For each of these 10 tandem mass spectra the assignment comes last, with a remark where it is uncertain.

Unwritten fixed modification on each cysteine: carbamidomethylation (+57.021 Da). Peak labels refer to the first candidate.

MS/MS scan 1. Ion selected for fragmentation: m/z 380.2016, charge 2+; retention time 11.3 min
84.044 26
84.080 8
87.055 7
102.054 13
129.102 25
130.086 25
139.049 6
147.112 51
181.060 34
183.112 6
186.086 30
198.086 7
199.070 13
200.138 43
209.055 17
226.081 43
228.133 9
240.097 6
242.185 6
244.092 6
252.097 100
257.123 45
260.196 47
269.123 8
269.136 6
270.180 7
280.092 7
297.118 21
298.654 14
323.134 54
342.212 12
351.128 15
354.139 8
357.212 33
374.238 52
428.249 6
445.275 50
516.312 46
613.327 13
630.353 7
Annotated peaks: 147.112 [y1 +K], 260.196 [y2 +I], 374.238 [y3 +N], 445.275 [y4 +A], 516.312 [y5 +A], 630.353 [y6 +N], 244.092 [b2 +EN], 129.102 [y1-H2O], 130.086 [y1-NH3], 242.185 [y2-H2O], 357.212 [y3-NH3], 428.249 [y4-NH3], 613.327 [y6-NH3], 226.081 [b2-H2O], 297.118 [b3-H2O], 102.054 [a1], 186.086 [NA internal], 200.138 [NI-CO internal], 228.133 [NI internal], 257.123 [NAA internal], 84.044 [Imm-E-H2O], 84.080 [Imm-K-NH3], 87.055 [Imm-N]
Ranking:
#1 ENAANIK (prob. 98%)
Theoretical neutral mass: 758.3923 Da; Error: -4.8 ppm; Cleavages seen: 6 of 6; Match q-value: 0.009

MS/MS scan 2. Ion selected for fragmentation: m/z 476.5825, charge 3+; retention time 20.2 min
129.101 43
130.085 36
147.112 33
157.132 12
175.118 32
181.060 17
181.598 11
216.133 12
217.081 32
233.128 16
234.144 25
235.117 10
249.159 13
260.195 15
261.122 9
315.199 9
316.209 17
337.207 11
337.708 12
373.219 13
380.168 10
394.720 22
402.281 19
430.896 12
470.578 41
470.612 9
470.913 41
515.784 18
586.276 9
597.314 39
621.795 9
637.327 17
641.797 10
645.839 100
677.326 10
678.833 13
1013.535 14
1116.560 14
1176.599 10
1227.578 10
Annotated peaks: 175.118 [y1 +R], 402.281 [y3 +VK], 337.207 [y5 2+ +RD], 394.720 [y6 2+ +D], 515.784 [y8 2+ +LE], 597.314 [y9 2+ +Y], 645.839 [y10 2+ +P], 430.896 [y10 3+], 235.117 [b2 +HP], 1013.535 [y8-NH3], 1176.599 [y9-NH3], 637.327 [y10-NH3 2+], 380.168 [b3-H2O], 470.578 [precursor-H2O 3+], 233.128 [PY-CO internal], 261.122 [PY internal], 470.913 [precursor-H2O 3+ 13C]
Ranking:
#1 HPYLEDRDVKR (prob. 98%)
Theoretical neutral mass: 1426.7317 Da; Error: -4.2 ppm; Cleavages seen: 7 of 10; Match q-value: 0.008

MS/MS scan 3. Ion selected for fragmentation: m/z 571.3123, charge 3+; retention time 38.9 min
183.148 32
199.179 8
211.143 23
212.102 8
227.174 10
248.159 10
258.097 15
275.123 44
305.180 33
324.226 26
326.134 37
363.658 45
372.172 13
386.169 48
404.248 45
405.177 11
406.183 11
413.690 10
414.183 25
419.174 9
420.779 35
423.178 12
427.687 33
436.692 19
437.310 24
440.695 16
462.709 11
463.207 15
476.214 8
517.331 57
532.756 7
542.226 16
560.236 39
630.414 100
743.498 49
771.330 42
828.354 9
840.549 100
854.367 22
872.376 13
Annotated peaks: 517.331 [y4], 630.414 [y5 +I], 743.498 [y6 +L], 476.214 [b8-H2O 2+], 532.756 [b9-H2O 2+]
Ranking:
#1 M[Oxidation]TTFTNKELIKEIK (prob. 60%)

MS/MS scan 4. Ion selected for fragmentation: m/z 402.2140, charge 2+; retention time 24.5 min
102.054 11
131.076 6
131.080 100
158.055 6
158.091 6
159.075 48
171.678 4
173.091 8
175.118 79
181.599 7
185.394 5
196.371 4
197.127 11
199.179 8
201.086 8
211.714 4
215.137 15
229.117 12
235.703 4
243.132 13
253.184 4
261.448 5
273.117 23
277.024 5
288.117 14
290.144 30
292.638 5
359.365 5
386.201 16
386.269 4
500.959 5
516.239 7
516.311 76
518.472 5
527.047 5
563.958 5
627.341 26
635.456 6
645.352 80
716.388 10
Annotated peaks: 175.118 [y1 +R], 290.144 [y2 +D], 516.311 [y4 +IL], 645.352 [y5 +E], 716.388 [y6 +A], 159.075 [b2 +SA], 288.117 [b3 +E], 158.091 [y1-NH3], 273.117 [y2-NH3], 386.201 [y3-NH3], 627.341 [y5-H2O], 131.080 [a2], 173.091 [AE-CO internal], 201.086 [AE internal], 215.137 [EI-CO internal], 229.117 [LD internal], 243.132 [EI internal], 102.054 [Imm-E]
Ranking:
#1 SAEILDR (prob. 80%)

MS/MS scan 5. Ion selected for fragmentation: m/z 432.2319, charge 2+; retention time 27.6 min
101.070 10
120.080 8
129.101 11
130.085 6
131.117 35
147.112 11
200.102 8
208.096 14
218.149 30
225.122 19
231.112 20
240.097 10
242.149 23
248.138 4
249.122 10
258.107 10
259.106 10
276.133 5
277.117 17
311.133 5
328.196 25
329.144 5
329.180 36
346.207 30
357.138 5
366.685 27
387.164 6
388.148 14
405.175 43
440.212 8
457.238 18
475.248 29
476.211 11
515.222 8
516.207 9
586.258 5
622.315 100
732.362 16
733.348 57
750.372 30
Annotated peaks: 147.112 [y1 +K], 218.149 [y2 +A], 346.207 [y3 +Q], 475.248 [y4 +E], 622.315 [y5 +F], 750.372 [y6 +Q], 242.149 [b2 +IQ], 129.101 [y1-H2O], 130.085 [y1-NH3], 328.196 [y3-H2O], 329.180 [y3-NH3], 457.238 [y4-H2O], 732.362 [y6-H2O], 733.348 [y6-NH3], 366.685 [y6-H2O 2+], 225.122 [b2-NH3], 200.102 [QA internal], 240.097 [EQ-H2O internal], 248.138 [QF-CO internal], 249.122 [FE-CO internal], 258.107 [EQ internal], 259.106 [FE-H2O internal], 276.133 [QF internal], 277.117 [FE internal], 311.133 [EQA-H2O internal], 329.144 [EQA internal], 387.164 [QFE-H2O internal], 405.175 [QFE internal], 476.211 [FEQA internal], 101.070 [Imm-Q], 120.080 [Imm-F]
Ranking:
#1 IQFEQAK (prob. 98%)
Theoretical neutral mass: 862.4549 Da; Error: -6.5 ppm; Cleavages seen: 6 of 6; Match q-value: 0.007

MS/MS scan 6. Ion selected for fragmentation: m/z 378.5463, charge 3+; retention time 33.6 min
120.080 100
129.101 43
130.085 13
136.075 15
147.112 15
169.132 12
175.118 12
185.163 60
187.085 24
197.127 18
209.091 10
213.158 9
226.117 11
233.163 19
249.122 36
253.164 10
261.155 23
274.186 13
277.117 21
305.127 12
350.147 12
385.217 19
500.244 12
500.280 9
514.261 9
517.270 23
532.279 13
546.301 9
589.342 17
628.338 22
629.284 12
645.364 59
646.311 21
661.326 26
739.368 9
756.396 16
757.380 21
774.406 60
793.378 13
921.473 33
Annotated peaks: 147.112 [y1 +K], 261.155 [y2 +N], 532.279 [y4 +RD], 645.364 [y5 +I], 774.406 [y6 +E], 921.473 [y7 +F], 213.158 [b2 +VI], 129.101 [y1-H2O], 130.085 [y1-NH3], 628.338 [y5-NH3], 756.396 [y6-H2O], 757.380 [y6-NH3], 185.163 [a2], 249.122 [FE-CO internal], 277.117 [FE internal], 385.217 [IRD internal], 514.261 [EIRD internal], 546.301 [FEIR internal], 120.080 [Imm-F]
Ranking:
#1 VIFEIRDNK (prob. 98%)
Theoretical neutral mass: 1132.6241 Da; Error: -6.2 ppm; Cleavages seen: 6 of 8; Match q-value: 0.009

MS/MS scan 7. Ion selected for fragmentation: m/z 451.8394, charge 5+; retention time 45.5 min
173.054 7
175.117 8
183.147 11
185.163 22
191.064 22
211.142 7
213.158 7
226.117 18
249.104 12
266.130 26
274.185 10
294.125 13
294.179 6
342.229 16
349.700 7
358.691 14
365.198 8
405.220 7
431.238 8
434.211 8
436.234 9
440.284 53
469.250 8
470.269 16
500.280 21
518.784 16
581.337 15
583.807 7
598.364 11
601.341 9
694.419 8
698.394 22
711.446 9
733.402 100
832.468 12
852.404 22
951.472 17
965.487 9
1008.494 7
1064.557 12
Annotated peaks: 294.179 [y2 +FK], 431.238 [y3 +H], 601.341 [y5 +GL], 698.394 [y6 +P], 349.700 [y6 2+], 213.158 [b2 +VL], 583.807 [b10 2+], 405.220 [y7-H2O 2+], 185.163 [a2]
Ranking:
#1 VLRDDDNKPLVYEPGLHFK (prob. 90%)
Theoretical neutral mass: 2254.1746 Da; Error: -6.2 ppm; Cleavages seen: 6 of 18; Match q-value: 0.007

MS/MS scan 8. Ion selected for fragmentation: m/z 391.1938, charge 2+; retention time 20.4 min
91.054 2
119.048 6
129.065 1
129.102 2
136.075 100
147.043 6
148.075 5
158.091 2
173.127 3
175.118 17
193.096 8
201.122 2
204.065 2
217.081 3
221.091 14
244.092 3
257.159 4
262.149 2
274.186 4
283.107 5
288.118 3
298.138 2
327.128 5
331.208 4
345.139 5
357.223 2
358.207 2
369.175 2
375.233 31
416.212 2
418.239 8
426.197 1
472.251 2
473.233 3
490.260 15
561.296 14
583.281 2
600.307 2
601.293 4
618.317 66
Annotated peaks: 175.118 [y1 +R], 274.186 [y2 +V], 375.233 [y3 +T], 490.260 [y4 +D], 561.296 [y5 +A], 618.317 [y6 +G], 221.091 [b2 +YG], 158.091 [y1-NH3], 257.159 [y2-NH3], 357.223 [y3-H2O], 358.207 [y3-NH3], 472.251 [y4-H2O], 473.233 [y4-NH3], 600.307 [y6-H2O], 601.293 [y6-NH3], 193.096 [a2], 129.065 [GA internal], 173.127 [TV-CO internal], 201.122 [TV internal], 217.081 [DT internal], 244.092 [GAD internal], 288.118 [ADT internal], 345.139 [GADT internal], 136.075 [Imm-Y]
Ranking:
#1 YGADTVR (prob. 98%)
Theoretical neutral mass: 780.3766 Da; Error: -4.6 ppm; Cleavages seen: 6 of 6; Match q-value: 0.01

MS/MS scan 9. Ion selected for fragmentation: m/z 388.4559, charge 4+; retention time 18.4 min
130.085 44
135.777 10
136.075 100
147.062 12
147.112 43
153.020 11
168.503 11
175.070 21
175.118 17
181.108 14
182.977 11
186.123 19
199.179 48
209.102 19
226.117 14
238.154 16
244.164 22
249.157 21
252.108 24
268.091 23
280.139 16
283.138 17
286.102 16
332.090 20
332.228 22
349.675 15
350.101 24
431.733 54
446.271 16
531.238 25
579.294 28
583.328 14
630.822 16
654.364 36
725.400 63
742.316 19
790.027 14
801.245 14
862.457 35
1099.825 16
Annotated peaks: 147.112 [y1 +K], 332.228 [y3 +GK], 446.271 [y4 +N], 583.328 [y5 +H], 654.364 [y6 +A], 725.400 [y7 +A], 862.457 [y8 +H], 431.733 [y8 2+], 130.085 [y1-NH3], 199.179 [a2], 280.139 [HAA internal], 332.090 [DSM[Oxidation]-H2O internal], 350.101 [DSM[Oxidation] internal]
Ranking:
#1 IIDSM[Oxidation]IHAAHNGKK (prob. 99%)
Theoretical neutral mass: 1549.8035 Da; Error: -5.8 ppm; Cleavages seen: 7 of 13; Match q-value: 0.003

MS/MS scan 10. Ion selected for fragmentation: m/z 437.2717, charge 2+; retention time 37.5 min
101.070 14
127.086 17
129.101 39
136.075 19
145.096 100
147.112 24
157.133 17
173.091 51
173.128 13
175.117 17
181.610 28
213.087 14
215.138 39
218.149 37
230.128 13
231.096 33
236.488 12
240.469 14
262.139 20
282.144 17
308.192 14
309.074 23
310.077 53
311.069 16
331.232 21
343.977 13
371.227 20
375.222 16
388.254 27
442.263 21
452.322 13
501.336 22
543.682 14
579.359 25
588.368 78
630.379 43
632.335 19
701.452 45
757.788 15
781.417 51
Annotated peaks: 147.112 [y1 +K], 218.149 [y2 +A], 331.232 [y3 +I], 388.254 [y4 +G], 501.336 [y5 +L], 588.368 [y6 +S], 701.452 [y7 +I], 173.091 [b2 +TA], 129.101 [y1-H2O], 371.227 [y4-NH3], 145.096 [a2]
Ranking:
#1 TAISLGIAK (prob. 99%)
Theoretical neutral mass: 872.5331 Da; Error: -4.9 ppm; Cleavages seen: 7 of 8; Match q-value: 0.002

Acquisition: The protease here was trypsin. Tandem mass spectra were obtained on Orbitrap Fusion Lumos by means of HCD fragmentation.